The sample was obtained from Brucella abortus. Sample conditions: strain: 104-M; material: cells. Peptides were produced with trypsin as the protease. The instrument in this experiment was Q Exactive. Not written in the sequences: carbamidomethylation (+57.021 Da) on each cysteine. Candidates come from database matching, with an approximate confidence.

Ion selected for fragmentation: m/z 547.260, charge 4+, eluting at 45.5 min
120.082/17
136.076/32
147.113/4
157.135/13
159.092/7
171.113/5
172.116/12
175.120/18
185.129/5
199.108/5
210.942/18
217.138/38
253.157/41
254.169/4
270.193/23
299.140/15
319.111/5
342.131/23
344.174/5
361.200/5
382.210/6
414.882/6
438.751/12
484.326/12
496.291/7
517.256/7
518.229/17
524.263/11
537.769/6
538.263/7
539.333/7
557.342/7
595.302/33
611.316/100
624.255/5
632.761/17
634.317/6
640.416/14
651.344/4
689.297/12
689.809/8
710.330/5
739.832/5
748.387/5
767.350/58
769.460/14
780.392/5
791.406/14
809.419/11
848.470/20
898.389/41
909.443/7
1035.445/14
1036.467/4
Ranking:
* LRPEDPTINDHMGDAYWR [99%]
Elemental formula: C95H140N28O30S | Calculated monoisotopic mass: 2185.0011 Da | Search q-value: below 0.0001 | Protein match: TPR domain protein (BruAb1_0425, Q57EW3) | Measured neutral mass: 2185.011 Da | Residues whose order the peaks leave open: L1-R2, P3-E4, N9-D10
Identified fragments:
175.12: y1 +R
361.20: y2 +W
524.26: y3 +Y
595.30: y4 +A
710.33: y5 +D
767.35: y6 +G
898.39: y7 +M
1035.45: y8 +H
518.23: y8^2
632.76: y10^2 +ND
739.83: y12^2 +TI
270.19: b2 +LR
496.29: b4 +PE
611.32: b5 +D
809.42: b7 +PT
344.17: y2-17
624.26: y10-17^2
791.41: b7-18
171.11: int PT-28
199.11: int PT
342.13: int PED
136.08: imm. Y
159.09: imm. W